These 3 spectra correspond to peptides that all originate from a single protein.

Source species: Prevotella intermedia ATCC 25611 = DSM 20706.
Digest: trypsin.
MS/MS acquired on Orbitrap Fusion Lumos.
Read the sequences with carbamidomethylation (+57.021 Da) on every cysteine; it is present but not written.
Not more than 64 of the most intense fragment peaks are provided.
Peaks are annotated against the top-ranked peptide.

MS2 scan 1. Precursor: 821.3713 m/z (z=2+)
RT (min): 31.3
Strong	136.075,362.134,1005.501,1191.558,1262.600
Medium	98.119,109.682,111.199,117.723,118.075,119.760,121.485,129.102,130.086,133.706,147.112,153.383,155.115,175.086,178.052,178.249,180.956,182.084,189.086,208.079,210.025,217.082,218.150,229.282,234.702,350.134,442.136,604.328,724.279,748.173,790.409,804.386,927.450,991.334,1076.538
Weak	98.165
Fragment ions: y1 +K = 147.11; y2 +A = 218.15; y5 +EEK = 604.33; y6 +W = 790.41; y8 +SQ = 1005.50; y9 +A = 1076.54; y10 +D = 1191.56; y11 +A = 1262.60; b2 +DT = 217.08; b7 = 724.28; y1-18 = 129.10; y1-17 = 130.09; b3-18 = 362.13; a2 = 189.09; int(YAD) = 350.13; imm(Y) = 136.08
Best hit: DTYADASQWEEKAK
ID confidence: very strong

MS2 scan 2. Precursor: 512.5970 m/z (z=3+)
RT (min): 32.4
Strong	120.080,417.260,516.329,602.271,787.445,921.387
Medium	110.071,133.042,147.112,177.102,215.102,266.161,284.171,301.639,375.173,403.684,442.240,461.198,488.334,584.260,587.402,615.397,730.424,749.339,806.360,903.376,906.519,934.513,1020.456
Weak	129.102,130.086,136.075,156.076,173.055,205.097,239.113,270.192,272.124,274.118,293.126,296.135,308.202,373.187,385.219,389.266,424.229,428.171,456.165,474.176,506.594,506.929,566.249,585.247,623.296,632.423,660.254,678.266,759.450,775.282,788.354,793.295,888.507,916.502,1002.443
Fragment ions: y1 +K = 147.11; y2 +H = 284.17; y3 +T = 385.22; y4 +G = 442.24; y5 +C = 602.27; y5(2+) = 301.64; y6 +F = 749.34; y6(2+) = 375.17; y7 +G = 806.36; y7(2+) = 403.68; y8 +D = 921.39; y8(2+) = 461.20; y9 +V = 1020.46; b2 +RL = 270.19; b3 +F = 417.26; b4 +V = 516.33; b5 +V = 615.40; b5(2+) = 308.20; b6 +D = 730.42; b7 +G = 787.45; b8 +F = 934.51; y1-18 = 129.10; y1-17 = 130.09; y2-18 = 266.16; y4-18 = 424.23; y5-18 = 584.26; y5-17 = 585.25; y5-17(2+) = 293.13; y7-18 = 788.35; y8-18 = 903.38; y9-18 = 1002.44; b8-18 = 916.50; a3 = 389.27; a4 = 488.33; a5 = 587.40; a7 = 759.45; a8 = 906.52; prec-18(3+) = 506.59; int(DG) = 173.06; int(GF-28) = 177.10; int(GF) = 205.10; int(VD) = 215.10; int(TH) = 239.11; int(VDG) = 272.12; int(GTH) = 296.14; int(CGTH) = 456.17; imm(H) = 110.07; imm(F) = 120.08; imm(C(cam)) = 133.04; prec-18(3+) iso1 = 506.93
Best hit: RLFVVDGFCGTHK
ID confidence: very strong

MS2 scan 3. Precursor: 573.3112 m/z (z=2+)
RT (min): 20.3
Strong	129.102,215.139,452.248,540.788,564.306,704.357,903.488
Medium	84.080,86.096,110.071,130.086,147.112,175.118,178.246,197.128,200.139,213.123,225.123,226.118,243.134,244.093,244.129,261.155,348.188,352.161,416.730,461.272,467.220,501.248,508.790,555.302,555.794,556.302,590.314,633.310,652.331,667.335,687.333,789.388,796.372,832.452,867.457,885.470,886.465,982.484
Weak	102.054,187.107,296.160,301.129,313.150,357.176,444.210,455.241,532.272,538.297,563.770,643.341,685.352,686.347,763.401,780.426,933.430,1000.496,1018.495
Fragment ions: y1 +K = 147.11; y2 +N = 261.16; y3 +S = 348.19; y4 +L = 461.27; y5 +E = 590.31; y6 +N = 704.36; y7 +K = 832.45; y7(2+) = 416.73; y8 +A = 903.49; y8(2+) = 452.25; y9(2+) +I = 508.79; b2 +EI = 243.13; b6 = 685.35; b8 +LS = 885.47; y1-18 = 129.10; y1-17 = 130.09; y2-17 = 244.13; y6-18 = 686.35; y6-17 = 687.33; y8-17 = 886.47; b2-18 = 225.12; b3-18 = 296.16; b5-18 = 538.30; b6-18 = 667.34; b7-18 = 780.43; b8-18 = 867.46; b9-17 = 982.48; a1 = 102.05; a2 = 215.14; prec-18(2+) = 564.31; int(AK) = 200.14; int(NE) = 244.09; int(NEL) = 357.18; int(NELS) = 444.21; imm(K-17) = 84.08; imm(L/I) = 86.10
Best hit: EIAKNELSNK
ID confidence: very strong
Probable co-eluting peptide: DVHYTHYGR (2+, m/z 574.27): y1 = 175.12; b3 = 352.16; y5 = 633.31; y6 = 796.37; y7 = 933.43

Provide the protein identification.
Phosphoenolpyruvate carboxykinase (ATP) (pckA, A0A2D3L7E1).

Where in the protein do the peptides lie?
EIAKNELSNK (103-112), RLFVVDGFCGTHK (113-125), DTYADASQWEEKAK (495-508).

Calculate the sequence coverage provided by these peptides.
7% (37 of 537 residues).